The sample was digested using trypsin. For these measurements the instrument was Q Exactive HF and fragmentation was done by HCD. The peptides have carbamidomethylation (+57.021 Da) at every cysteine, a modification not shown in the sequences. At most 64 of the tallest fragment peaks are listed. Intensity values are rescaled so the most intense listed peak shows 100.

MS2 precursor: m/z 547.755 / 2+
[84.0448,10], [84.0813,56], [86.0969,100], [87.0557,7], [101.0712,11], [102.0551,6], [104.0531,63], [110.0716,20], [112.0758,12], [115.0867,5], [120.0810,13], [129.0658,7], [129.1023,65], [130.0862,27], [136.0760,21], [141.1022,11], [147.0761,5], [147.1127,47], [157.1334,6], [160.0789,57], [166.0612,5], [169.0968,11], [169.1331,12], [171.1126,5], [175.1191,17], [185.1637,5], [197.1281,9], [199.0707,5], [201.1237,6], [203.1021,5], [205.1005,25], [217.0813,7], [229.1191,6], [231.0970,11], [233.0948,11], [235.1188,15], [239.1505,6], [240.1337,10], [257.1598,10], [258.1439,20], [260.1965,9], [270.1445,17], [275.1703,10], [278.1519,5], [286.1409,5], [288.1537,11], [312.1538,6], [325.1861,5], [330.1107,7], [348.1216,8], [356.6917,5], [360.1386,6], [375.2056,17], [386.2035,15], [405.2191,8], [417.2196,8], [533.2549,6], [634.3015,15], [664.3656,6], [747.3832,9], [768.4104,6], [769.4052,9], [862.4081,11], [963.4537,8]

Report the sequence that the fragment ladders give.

Neutral precursor mass: 1093.495 Da, from m/z 547.755 at charge 2+.

y ladder from the C-terminus, baseline water + proton = 19.018:
y1 147.1127: +128.0949 = K
y2 275.1703: +128.0576 = Q
y4 533.2549: +258.0846 = maybe E + E
y5 634.3015: +101.0466 = T
y6 747.3832: +113.0817 = L/I
y7 862.4081: +115.0249 = D
y8 963.4537: +101.0456 = T
Interval from the last y ion to the full peptide (MH+): 131.05 = M

Reading from the N-terminal end, the b series starts at a proton (1.007):
b2 233.0948: +232.0875 = tentatively M + T, order unknown
b3 348.1216: +115.0268 = D

Combined: MTDLT[258.0846 Da]QK. These steps give only the mass of each gap. Mass does not tell L from I, so L stands for either.

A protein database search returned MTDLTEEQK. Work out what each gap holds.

The gap of 258.0846 is EE, calculated 258.085.
Total: 1093.496 Da calculated, 1093.495 Da from the precursor.

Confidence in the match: confident
Peak assignments: 147.11 y1, 275.17 y2, 533.25 y4, 634.30 y5, 747.38 y6, 862.41 y7, 963.45 y8, 233.09 b2, 348.12 b3, 129.10 y1-H2O, 130.09 y1-NH3, 257.16 y2-H2O, 258.14 y2-NH3, 386.20 y3-H2O, 330.11 b3-H2O, 205.10 a2, 360.14 int TEE, 84.04 immonium E-H2O, 84.08 immonium K-NH3, 86.10 immonium L/I, 101.07 immonium Q, 102.06 immonium E, 104.05 immonium M